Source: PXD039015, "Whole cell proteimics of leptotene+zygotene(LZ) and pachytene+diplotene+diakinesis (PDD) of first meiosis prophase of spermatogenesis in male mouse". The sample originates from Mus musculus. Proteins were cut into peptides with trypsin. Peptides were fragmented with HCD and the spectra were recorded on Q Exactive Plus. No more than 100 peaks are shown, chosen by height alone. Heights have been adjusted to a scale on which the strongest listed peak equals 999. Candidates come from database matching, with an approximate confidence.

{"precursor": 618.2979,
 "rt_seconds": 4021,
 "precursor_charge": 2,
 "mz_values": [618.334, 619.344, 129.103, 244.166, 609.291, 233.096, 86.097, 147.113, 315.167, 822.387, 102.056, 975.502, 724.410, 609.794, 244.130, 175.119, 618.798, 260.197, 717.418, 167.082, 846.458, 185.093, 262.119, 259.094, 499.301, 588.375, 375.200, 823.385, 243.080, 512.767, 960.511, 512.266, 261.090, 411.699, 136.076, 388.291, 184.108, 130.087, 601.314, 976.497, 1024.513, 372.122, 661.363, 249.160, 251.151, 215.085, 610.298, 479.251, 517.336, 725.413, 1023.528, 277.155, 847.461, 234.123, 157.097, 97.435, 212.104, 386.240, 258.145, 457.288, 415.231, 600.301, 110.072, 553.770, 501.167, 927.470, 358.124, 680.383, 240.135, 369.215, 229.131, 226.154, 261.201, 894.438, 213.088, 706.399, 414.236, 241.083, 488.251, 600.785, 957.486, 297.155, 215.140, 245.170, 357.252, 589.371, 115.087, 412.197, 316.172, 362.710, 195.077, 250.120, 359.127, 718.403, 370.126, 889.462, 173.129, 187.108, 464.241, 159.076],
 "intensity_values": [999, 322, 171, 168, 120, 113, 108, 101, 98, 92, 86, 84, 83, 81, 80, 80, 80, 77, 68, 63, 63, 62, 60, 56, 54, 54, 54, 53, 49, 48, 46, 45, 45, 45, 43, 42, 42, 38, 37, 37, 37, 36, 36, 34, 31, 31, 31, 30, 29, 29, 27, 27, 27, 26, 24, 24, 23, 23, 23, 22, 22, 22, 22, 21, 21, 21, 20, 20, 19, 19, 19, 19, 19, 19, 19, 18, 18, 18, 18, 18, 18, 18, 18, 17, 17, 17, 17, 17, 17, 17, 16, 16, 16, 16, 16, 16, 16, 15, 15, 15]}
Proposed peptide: EMEEEAEKLK, probability 99%
Matched intensity: 30% | Bond coverage: 9 of 9 | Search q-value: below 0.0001 | Stretches of unproven order: none
Matched peaks: 129.10: y1-H2O | 609.29: parent-H2O 2+ | 233.10: a2 | 86.10: imm(L/I) | 147.11: y1 | 102.06: a1 | 975.50: y8 | 609.79: parent-H2O 2+ iso1 | 260.20: y2 | 717.42: y6 | 846.46: y7 | 588.38: y5 | 243.08: b2-H2O | 261.09: b2 | 388.29: y3 | 130.09: y1-NH3 | 976.50: y8 iso1 | 372.12: b3-H2O | 610.30: parent-H2O 2+ iso2 | 479.25: y8-H2O 2+ | 517.34: y4 | 847.46: y7 iso1 | 553.77: y9 2+ | 501.17: b4-H2O | 261.20: y2 iso1 | 488.25: y8 2+ | 957.49: y8-H2O